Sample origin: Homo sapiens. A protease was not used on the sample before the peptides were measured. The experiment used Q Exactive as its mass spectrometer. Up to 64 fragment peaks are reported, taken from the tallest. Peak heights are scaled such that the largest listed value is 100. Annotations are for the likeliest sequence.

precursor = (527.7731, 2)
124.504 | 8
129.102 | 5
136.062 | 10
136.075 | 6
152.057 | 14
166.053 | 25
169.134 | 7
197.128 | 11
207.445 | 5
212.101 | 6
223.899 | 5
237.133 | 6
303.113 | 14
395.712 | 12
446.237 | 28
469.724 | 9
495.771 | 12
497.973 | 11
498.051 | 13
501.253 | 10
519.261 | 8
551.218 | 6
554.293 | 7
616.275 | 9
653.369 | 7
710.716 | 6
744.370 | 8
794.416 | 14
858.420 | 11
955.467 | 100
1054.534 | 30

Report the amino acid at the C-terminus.
Methionine (M)

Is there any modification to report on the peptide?
Yes: oxidation on M9.

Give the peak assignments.
166.05,y1
303.11,y2
501.25,y4
616.28,y5
744.37,y6
858.42,y7
955.47,y8
197.13,b2
554.29,b5
794.42,y7-CH4SO
469.72,y8-NH3++
169.13,a2
495.77,p-CH4SO++
519.26,p-NH3++
1054.53,p
212.10,int(PN)
237.13,int(VH)

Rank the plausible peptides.
VPNKDVVHM[+15.9949], probability 0.99

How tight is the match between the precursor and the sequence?
The calculated m/z comes out at 527.7711, for an error of +3.7 ppm.

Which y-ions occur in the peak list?
y1, y2, y4, y5, y6, y7 and y8.